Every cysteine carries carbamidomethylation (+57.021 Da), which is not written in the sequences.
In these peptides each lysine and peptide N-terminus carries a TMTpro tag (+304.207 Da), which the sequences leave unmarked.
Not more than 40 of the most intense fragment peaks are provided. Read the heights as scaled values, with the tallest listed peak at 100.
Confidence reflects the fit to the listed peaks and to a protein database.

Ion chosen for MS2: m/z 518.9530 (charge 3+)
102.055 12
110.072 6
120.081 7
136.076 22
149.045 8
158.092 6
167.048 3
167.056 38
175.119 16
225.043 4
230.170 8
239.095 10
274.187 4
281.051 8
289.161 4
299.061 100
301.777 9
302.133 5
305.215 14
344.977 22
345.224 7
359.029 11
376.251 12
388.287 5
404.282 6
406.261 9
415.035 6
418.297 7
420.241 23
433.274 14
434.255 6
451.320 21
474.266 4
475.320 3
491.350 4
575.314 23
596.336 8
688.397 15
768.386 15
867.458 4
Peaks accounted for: 102.055 [imm(E)], 136.076 [imm(Y)], 158.092 [y1-NH3], 175.119 [y1], 274.187 [y2], 302.133 [int(TEA)], 305.215 [whole tag], 345.224 [y3], 376.251 [b1], 433.274 [b2], 474.266 [y4], 575.314 [y5], 596.336 [b3], 688.397 [y6], 768.386 [b5], 867.458 [b6]
Suggested sequence: AGYN(deam)GVITEAVR, highly likely, 95%
Modifications: deamidation on N4; Chemical formula: C62[13C]7H112N16[15N]2O22; Theoretical neutral mass: 1553.8374 Da; Mass error: -0.2 ppm; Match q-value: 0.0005

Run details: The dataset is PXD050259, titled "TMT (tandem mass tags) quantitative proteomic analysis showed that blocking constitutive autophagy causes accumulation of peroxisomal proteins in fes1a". This one is from Arabidopsis thaliana. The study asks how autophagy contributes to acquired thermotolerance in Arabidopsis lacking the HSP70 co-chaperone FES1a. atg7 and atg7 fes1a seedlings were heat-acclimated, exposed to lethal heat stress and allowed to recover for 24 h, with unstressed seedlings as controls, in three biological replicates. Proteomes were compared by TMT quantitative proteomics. Conditions of this sample: material: seedlings; medium: MS solid medium. Enzyme: trypsin. Fragmentation was carried out by HCD, with Q Exactive HF as the instrument.